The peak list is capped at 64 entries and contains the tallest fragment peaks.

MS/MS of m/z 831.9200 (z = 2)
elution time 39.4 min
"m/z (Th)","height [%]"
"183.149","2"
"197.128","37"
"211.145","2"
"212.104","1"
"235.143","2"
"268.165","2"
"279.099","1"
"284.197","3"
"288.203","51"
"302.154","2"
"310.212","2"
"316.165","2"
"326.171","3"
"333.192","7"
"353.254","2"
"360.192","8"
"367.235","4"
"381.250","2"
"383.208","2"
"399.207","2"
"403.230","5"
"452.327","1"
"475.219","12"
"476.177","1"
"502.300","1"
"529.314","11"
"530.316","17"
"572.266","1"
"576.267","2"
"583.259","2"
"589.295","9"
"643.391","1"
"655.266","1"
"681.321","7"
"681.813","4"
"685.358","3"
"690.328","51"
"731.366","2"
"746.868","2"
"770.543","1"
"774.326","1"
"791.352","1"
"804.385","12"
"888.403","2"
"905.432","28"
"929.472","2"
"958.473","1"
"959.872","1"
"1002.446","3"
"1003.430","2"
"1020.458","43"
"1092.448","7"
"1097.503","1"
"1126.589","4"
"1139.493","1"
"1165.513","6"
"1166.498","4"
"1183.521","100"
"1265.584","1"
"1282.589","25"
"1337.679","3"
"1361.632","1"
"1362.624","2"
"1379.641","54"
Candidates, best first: {"LGIPVYDTNTGEDIR": "secure"}
Molecular formula: C72H115N19O26
Monoisotopic mass: 1661.8261 Da
Error: -0.4 ppm
Bonds covered: 10 of 14
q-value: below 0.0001
Protein: Fatty acid synthase subunit beta (CTHT_0037750, G0S867)
Protein positions: 465-479
Protein's organism: Chaetomium thermophilum
Residues the ladder does not order: L1-G2, N9-T10, G11-E12, I14-R15
Assignments: 1183.521 y10 | 1379.641 y12 | 288.203 y2 | 690.328 y12++ | 1020.458 y9 | 197.128 internal PV | 905.432 y8 | 1282.589 y11 | 804.385 y7 | 475.219 internal PVYD | 589.295 y5 | 360.192 internal PVY | 681.321 y12-H2O++ | 1165.513 y10-H2O | 403.230 y3 | 367.235 internal GIPV | 1166.498 y10-NH3 | 681.813 y12-NH3++ | 284.197 b3 | 1002.446 y9-H2O | 746.868 y13++ | 381.250 b4 | 310.212 internal IPV | 211.145 internal IP | 183.149 internal IP-CO | 353.254 a4 | 268.165 internal GIP | 583.259 y10-H2O++ | 888.403 y8-NH3 | 576.267 internal PVYDT | 1362.624 y12-NH3 | 1003.430 y9-NH3 | 572.266 y5-NH3 | 279.099 internal YD | 1361.632 y12-H2O

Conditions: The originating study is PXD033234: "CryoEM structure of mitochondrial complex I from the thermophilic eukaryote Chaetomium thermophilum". The biological source of the sample is Thermochaetoides thermophila. The sample: material: purified mitochondrial complex I. The digesting enzyme was trypsin. Setup: Orbitrap Fusion Lumos, HCD.